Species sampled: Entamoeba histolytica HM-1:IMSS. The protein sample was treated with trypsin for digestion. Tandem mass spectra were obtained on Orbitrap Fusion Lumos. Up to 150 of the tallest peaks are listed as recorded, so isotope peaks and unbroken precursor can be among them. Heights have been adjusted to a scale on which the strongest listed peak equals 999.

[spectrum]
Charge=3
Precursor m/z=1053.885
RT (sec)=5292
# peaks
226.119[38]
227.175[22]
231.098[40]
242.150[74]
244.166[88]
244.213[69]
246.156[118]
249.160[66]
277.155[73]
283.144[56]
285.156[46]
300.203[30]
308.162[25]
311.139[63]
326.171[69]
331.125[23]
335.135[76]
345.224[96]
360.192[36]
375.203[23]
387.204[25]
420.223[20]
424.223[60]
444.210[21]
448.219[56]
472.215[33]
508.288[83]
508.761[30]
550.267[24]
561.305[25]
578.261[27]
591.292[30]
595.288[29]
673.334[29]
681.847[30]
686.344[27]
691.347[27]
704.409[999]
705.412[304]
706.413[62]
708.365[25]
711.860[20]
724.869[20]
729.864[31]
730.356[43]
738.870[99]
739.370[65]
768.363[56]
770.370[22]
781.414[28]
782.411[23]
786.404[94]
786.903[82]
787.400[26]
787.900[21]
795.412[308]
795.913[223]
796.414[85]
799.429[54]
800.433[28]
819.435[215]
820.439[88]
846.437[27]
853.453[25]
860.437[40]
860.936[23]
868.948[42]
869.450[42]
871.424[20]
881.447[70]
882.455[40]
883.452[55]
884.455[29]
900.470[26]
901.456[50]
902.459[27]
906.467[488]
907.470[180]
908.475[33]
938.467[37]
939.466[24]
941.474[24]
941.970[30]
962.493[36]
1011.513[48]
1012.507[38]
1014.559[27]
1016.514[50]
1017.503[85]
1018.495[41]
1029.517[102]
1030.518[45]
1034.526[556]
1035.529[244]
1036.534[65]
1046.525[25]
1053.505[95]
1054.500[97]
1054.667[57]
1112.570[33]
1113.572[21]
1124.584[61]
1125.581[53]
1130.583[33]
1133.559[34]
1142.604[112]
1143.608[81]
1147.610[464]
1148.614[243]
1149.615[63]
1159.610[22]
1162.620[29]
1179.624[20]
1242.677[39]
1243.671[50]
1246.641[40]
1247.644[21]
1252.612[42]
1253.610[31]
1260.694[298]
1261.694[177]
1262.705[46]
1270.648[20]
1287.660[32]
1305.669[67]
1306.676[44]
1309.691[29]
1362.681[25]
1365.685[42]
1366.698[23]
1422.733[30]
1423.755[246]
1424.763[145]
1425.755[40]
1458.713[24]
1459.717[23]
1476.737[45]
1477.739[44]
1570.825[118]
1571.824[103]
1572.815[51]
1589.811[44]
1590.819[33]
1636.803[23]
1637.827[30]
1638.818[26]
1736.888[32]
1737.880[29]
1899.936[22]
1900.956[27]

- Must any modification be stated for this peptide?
  No reportable modification.

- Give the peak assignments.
  LL internal (227.18), b2 (231.10), LQ internal (242.15), y2 (246.16), LY-CO internal (249.16), LY internal (277.16), FY-CO internal (283.14), GNL internal (285.16), FY internal (311.14), b3-H2O (326.17), QSD internal (331.13), YGN internal (335.14), y3 (345.22), PVY internal (360.19), NLF internal (375.20), LFY internal (424.22), LQSD internal (444.21), LYGN internal (448.22), y4 (508.29), y9-H2O^2 (508.76), b12-NH3^2 (673.33), b12^2 (681.85), y6 (704.41), y6 isotope (705.41), y6 2nd isotope (706.41), b13-H2O^2 (729.86), b13-NH3^2 (730.36), b13^2 (738.87), b13^2 isotope (739.37), b7-H2O (770.37), b14-H2O^2 (786.40), b14-H2O^2 isotope (786.90), b14-H2O^2 2nd isotope (787.40), b14-H2O^2 3rd isotope (787.90), b14^2 (795.41), b14^2 isotope (795.91), b14^2 2nd isotope (796.41), y7 (819.44), y7 isotope (820.44), b15-NH3^2 (860.44), b15-NH3^2 isotope (860.94), b15^2 (868.95), b15^2 isotope (869.45), b8-H2O (883.45), b8-H2O isotope (884.46), b8 (901.46), b8 isotope (902.46), y8 (906.47), y8 isotope (907.47), y8 2nd isotope (908.48), b16-H2O^2 (941.47), b16-H2O^2 isotope (941.97), b9-H2O (1011.51), y9-H2O (1016.51), y9-NH3 (1017.50), b9 (1029.52), b9 isotope (1030.52), y9 (1034.53), y9 isotope (1035.53), y9 2nd isotope (1036.53), b10-H2O (1124.58), b10-H2O isotope (1125.58), y10-NH3 (1130.58), b10 (1142.60), b10 isotope (1143.61), y10 (1147.61), y10 isotope (1148.61), y10 2nd isotope (1149.62), y11-H2O (1242.68), y11-NH3 (1243.67), y11 (1260.69), y11 isotope (1261.69), y11 2nd isotope (1262.71), b11-H2O (1287.66), b11 (1305.67), b11 isotope (1306.68), b12 (1362.68), y12 (1423.76), y12 isotope (1424.76), y12 2nd isotope (1425.76), b13-H2O (1458.71), b13-H2O isotope (1459.72), b13 (1476.74), b13 isotope (1477.74), y13 (1570.83), y13 isotope (1571.82), y13 2nd isotope (1572.82), b14 (1589.81), b14 isotope (1590.82), b15 (1736.89), b15 isotope (1737.88), b16 (1899.94), b16 isotope (1900.96)

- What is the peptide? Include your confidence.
  1. ETISNDKLQLYGNLFYLLQSDPVYVAR (99%)

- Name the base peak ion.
  The signal at m/z 704.409 is annotated y6: the last 6 residues (PVYVAR), charge 1+.

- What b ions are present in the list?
  b2, b8, b9, b10, b11, b12, b13, b14, b15 and b16.